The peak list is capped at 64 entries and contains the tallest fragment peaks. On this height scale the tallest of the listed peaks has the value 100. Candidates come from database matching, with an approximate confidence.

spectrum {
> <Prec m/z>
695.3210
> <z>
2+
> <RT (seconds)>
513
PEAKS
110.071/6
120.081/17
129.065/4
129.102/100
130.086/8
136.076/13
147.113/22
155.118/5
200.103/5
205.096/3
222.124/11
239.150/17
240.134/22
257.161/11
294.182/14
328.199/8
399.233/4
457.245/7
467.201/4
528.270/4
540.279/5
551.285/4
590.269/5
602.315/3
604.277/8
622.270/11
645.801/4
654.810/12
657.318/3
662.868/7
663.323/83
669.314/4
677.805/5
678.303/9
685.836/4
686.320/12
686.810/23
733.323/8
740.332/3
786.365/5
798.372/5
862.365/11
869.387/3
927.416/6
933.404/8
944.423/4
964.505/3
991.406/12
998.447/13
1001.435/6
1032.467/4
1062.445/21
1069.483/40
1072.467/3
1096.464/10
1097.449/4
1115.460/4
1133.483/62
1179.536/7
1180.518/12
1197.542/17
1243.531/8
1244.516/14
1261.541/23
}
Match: KQAAEEEM[Oxidation]YFK, probability 0.99
Molecular formula: C61H92N14O21S
Protein: ATPase inhibitor, mitochondrial (atp5if1b, A0A8D3EAF8)
Organism: Scophthalmus maximus
Observed mass: 1388.627 Da
Residues the ladder does not order: none
Labelled peaks:
129.102: y_1-H2O
663.323: parent-CH4SO^2
1133.483: y_9
1069.483: y_9-CH4SO
686.810: parent-NH3^2
1261.541: y_10
240.134: b_2-NH3
147.113: y_1
1062.445: y_8
239.150: b_2-H2O
1197.542: y_10-CH4SO
120.081: immonium F
294.182: y_2
1244.516: y_10-NH3
998.447: y_8-CH4SO
136.076: immonium Y
991.406: y_7
686.320: parent-H2O^2
257.161: b_2
862.365: y_6
622.270: b_10^2
1096.464: b_9
604.277: y_4
933.404: b_8
328.199: b_3
130.086: y_1-NH3
1243.531: b_10
733.323: y_5
1179.536: b_10-CH4SO
457.245: y_3
927.416: y_7-CH4SO
200.103: int QA
786.365: b_7
540.279: y_4-CH4SO
798.372: y_6-CH4SO
1032.467: b_9-CH4SO
399.233: b_4
467.201: b_8^2
657.318: b_6

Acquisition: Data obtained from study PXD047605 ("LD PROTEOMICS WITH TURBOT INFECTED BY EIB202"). The specimen is from Scophthalmus maximus. Cleavage enzyme: trypsin. These are HCD spectra acquired on Q Exactive HF.